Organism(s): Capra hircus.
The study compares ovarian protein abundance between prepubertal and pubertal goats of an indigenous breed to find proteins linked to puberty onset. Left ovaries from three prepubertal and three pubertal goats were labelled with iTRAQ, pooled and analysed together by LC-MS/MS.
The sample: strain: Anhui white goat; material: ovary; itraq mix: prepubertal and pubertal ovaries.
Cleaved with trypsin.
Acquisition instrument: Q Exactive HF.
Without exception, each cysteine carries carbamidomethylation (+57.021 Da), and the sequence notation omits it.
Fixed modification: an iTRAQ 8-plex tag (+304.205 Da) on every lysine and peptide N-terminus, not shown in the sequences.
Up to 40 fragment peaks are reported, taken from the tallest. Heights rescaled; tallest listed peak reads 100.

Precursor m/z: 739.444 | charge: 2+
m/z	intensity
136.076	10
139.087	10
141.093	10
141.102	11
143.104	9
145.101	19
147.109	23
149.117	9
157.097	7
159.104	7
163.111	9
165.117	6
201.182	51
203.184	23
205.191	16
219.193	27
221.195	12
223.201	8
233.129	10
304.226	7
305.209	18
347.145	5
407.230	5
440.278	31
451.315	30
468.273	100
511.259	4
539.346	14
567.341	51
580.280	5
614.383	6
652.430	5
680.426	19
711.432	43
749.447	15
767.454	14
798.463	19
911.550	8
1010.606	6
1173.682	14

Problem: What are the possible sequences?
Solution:
  YVLSPYK - confident, 99%

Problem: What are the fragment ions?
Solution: 451.315 is y1 | 614.383 is y2 | 711.432 is y3 | 798.463 is y4 | 911.550 is y5 | 1010.606 is y6 | 468.273 is b1 | 567.341 is b2 | 680.426 is b3 | 767.454 is b4 | 749.447 is b4-18 | 440.278 is a1 | 539.346 is a2 | 652.430 is a3 | 136.076 is imm(Y) | 305.209 is whole tag